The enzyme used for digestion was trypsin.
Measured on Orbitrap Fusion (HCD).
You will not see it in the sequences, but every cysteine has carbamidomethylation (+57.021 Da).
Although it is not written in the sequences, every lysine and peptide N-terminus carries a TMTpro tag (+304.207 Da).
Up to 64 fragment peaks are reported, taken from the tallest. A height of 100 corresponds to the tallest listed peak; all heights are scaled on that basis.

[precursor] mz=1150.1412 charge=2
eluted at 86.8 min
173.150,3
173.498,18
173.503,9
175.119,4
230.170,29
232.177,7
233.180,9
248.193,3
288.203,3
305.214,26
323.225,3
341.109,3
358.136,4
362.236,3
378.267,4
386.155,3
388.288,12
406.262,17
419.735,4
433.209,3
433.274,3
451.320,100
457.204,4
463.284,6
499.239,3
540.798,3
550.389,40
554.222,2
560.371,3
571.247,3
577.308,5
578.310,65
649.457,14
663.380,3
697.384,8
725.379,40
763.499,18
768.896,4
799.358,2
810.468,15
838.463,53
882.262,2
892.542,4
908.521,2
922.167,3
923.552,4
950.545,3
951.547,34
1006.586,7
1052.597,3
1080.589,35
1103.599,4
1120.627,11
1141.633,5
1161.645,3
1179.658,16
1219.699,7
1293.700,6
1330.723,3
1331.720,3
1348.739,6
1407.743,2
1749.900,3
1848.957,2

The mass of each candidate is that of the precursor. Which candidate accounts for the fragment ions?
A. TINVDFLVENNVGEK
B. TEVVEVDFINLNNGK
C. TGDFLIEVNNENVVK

C; TGDFLIEVNNENVVK.

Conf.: firm, 99%
Peak identities:
305.214  intact tag
358.136  int NNE
378.267  a1
406.262  b1
433.209  int GDFL
451.320  y1
457.204  int EVNN
463.284  b2
550.389  y2
578.310  b3
649.457  y3
697.384  a4
725.379  b4
763.499  y4
810.468  a5
838.463  b5
892.542  y5
923.552  a6
951.547  b6
1006.586  y6
1052.597  a7
1080.589  b7
1103.599  y7-NH3
1120.627  y7
1141.633  precursor-NH3++
1161.645  b8-H2O
1179.658  b8
1219.699  y8
1293.700  b9
1330.723  y9-H2O
1331.720  y9-NH3
1348.739  y9
1407.743  b10
1749.900  b13
1848.957  b14